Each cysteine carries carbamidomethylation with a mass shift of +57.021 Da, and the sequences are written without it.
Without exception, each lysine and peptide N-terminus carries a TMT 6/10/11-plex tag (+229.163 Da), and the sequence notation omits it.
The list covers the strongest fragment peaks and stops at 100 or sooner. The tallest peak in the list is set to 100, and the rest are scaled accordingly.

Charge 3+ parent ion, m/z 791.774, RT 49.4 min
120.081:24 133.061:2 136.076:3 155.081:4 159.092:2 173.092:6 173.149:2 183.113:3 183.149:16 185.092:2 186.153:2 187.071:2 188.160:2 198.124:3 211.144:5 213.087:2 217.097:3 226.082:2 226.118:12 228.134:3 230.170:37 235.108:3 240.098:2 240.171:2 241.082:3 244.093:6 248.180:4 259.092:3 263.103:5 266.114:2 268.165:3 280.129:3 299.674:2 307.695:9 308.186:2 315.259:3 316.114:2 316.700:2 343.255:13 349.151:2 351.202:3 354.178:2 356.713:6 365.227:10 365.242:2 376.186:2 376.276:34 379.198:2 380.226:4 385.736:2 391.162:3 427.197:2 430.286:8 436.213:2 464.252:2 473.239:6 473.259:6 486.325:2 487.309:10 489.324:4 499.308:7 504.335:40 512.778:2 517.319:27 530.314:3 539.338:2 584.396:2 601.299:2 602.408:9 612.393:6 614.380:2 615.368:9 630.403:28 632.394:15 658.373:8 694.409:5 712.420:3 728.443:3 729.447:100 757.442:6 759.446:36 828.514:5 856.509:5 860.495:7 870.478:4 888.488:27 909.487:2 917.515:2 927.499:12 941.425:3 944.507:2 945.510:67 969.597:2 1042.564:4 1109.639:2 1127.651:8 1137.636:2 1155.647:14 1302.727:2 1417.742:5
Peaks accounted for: 376.276 = y(1) +K | 504.335 = y(2) +Q | 632.394 = y(3) +Q | 316.700 = y(3)²⁺ | 729.447 = y(4) +P | 365.227 = y(4)²⁺ | 828.514 = y(5) +V | 343.255 = b(1) +L | 430.286 = b(2) +S | 517.319 = b(3) +S | 630.403 = b(4) +I | 759.446 = b(5) +E | 888.488 = b(6) +E | 945.510 = b(7) +G | 1042.564 = b(8) +P | 1155.647 = b(9) +L | 1302.727 = b(10) +F | 1417.742 = b(11) +D | 486.325 = y(2)-H2O | 487.309 = y(2)-NH3 | 614.380 = y(3)-H2O | 615.368 = y(3)-NH3 | 308.186 = y(3)-NH3²⁺ | 712.420 = y(4)-NH3 | 356.713 = y(4)-NH3²⁺ | 499.308 = b(3)-H2O | 612.393 = b(4)-H2O | 870.478 = b(6)-H2O | 927.499 = b(7)-H2O | 1137.636 = b(9)-H2O | 315.259 = a(1) | 489.324 = a(3) | 602.408 = a(4) | 860.495 = a(6) | 917.515 = a(7) | 1127.651 = a(9) | 155.081 = internal GP | 183.149 = internal PL-CO | 187.071 = internal EG | 198.124 = internal PQ-CO | 211.144 = internal PL | 226.118 = internal PQ | 228.134 = internal QV | 235.108 = internal FD-CO | 241.082 = internal EE-H2O | 244.093 = internal DQ | 259.092 = internal EE | 263.103 = internal FD | 268.165 = internal GPL | 316.114 = internal EEG | 354.178 = internal PQQ | 376.186 = internal LFD | 391.162 = internal FDQ | 473.239 = internal PLFD | 601.299 = internal PLFDQ | 120.081 = Imm-F | 230.170 = whole tag
Peptide call: LSSIEEGPLFDQVPQQK
Probability correct: 0.99
Alternatives: none close
Formula: C101[13C]8H175N23[15N]2O33
Calculated monoisotopic mass: 2372.2993 Da
Explained intensity: 84%
Bond coverage: 16 of 16
Order not shown by the fragments: none

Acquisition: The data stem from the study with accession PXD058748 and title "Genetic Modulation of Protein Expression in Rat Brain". The specimen is from Rattus norvegicus. Digestion: trypsin. For these measurements the instrument was Orbitrap Fusion and fragmentation was done by HCD.